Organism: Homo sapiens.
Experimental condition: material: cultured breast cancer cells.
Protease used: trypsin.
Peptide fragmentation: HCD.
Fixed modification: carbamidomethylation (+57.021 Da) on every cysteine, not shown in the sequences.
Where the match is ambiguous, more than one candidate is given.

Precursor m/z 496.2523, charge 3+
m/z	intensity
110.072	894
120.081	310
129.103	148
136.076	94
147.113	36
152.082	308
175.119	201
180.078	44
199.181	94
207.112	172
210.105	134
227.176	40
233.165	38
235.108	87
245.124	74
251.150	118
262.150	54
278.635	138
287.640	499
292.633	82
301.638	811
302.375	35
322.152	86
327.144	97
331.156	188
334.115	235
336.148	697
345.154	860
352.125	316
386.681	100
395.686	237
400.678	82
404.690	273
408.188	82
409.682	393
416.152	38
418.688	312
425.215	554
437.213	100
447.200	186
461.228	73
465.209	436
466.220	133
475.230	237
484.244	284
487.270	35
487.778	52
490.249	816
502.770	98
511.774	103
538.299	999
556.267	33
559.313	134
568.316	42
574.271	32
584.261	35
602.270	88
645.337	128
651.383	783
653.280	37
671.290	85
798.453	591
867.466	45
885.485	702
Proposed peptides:
1. (ac)-HGDLHSFLLYSR (99%)
Mods: acetylation on the N-terminus
Chemical formula: C68H99N19O19
Bond coverage: 10 of 11
Protein match: Tyrosine-protein kinase receptor UFO (AXL, P30530)
Protein positions: 625-636
Species: Homo sapiens
Stretches of unproven order: G2-D3
Fragment ions: 175.119 = y1, 262.150 = y2, 425.215 = y3, 538.299 = y4, 651.383 = y5, 798.453 = y6, 885.485 = y7, 511.774 = y8 2+, 568.316 = y9 2+, 180.078 = b1, 352.125 = b3, 465.209 = b4, 602.270 = b5, 301.638 = b5 2+, 345.154 = b6 2+, 418.688 = b7 2+, 475.230 = b8 2+, 245.124 = y2-NH3, 408.188 = y3-NH3, 867.466 = y7-H2O, 502.770 = y8-H2O 2+, 559.313 = y9-H2O 2+, 645.337 = y11-H2O 2+, 334.115 = b3-H2O, 447.200 = b4-H2O, 584.261 = b5-H2O, 292.633 = b5-H2O 2+, 671.290 = b6-H2O, 336.148 = b6-H2O 2+, 409.682 = b7-H2O 2+, 466.220 = b8-H2O 2+, 152.082 = a1, 437.213 = a4, 574.271 = a5, 490.249 = p-H2O 3+, 199.181 = internal LL-CO, 207.112 = internal SF-CO, 227.176 = internal LL, 235.108 = internal SF, 251.150 = internal LH, 110.072 = immonium H, 120.081 = immonium F, 136.076 = immonium Y